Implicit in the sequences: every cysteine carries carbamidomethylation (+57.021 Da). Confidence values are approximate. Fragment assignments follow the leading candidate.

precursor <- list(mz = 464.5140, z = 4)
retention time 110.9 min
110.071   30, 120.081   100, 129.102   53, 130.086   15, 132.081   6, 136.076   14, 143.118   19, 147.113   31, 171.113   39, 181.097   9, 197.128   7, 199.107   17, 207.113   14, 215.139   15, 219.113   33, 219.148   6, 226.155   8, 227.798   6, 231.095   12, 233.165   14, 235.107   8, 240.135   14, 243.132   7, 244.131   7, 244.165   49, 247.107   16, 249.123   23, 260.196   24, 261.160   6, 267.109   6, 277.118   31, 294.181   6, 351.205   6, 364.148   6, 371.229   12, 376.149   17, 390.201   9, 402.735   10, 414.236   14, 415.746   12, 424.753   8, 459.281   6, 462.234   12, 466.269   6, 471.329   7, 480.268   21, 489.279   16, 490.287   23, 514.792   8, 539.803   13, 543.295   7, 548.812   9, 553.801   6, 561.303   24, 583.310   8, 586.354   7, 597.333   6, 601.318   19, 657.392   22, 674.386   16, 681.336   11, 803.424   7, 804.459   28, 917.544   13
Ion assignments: y1 at 147.113, y2 at 260.196, y4 at 490.287, b3 at 371.229, b7++ at 424.753, b8++ at 489.279, y1-H2O at 129.102, y1-NH3 at 130.086, y5-NH3 at 601.318, b2-H2O at 240.135, b7-H2O++ at 415.746, b8-H2O++ at 480.268, b9-H2O++ at 553.801, int(EFL) at 390.201, immonium H at 110.071, immonium F at 120.081
Rank 1: EKLNLLHEFLQTEIK
Certainty: 90%
Modifications: none
Molecular formula: C85H139N21O25
Calculated monoisotopic mass: 1854.0251 Da
Precursor mass error: +1.0 ppm
Cleavages seen: 6 of 14
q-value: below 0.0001
From protein: DNA (cytosine-5)-methyltransferase 1 (Dnmt1, P13864)
Taxon: Mus musculus
Residues whose order the peaks leave open: E1-L3, N4-H7, F9-Q11, T12-E13

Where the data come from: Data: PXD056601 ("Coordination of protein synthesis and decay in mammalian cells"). The sample was prepared from Mus musculus. The digestion used trypsin. The peptide ions were fragmented by HCD; the mass spectrometer was Orbitrap Exploris 480.